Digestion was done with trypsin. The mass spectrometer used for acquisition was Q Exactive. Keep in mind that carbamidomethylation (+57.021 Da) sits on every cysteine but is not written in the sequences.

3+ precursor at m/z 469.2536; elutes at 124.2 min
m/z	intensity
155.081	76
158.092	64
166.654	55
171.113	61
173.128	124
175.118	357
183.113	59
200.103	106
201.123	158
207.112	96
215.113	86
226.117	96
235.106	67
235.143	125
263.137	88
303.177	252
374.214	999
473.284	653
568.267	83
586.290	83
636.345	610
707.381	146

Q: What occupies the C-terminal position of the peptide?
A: Arginine, i.e. R.

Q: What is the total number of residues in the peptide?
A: 15 residues.

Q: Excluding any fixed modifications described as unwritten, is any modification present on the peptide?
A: Nope.

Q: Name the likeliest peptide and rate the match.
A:
1. AGAASLDLAYVAAGR 0.99

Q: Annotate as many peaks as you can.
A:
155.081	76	unknown
158.092	64	y1-NH3
166.654	55	unknown
171.113	61	int VA
173.128	124	int SL-CO
175.118	357	y1
183.113	59	int SL-H2O
200.103	106	b3
201.123	158	int SL
207.112	96	int AY-CO
215.113	86	y2-NH3
226.117	96	unknown
235.106	67	int AY
235.143	125	int YV-CO
263.137	88	int YV
303.177	252	y3
374.214	999	y4
473.284	653	y5
568.267	83	b7-H2O
586.290	83	unknown
636.345	610	y6
707.381	146	y7

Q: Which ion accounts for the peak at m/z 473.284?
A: The peak at m/z 473.284 is assigned to y5, which represents the last 5 residues (VAAGR), charge 1+.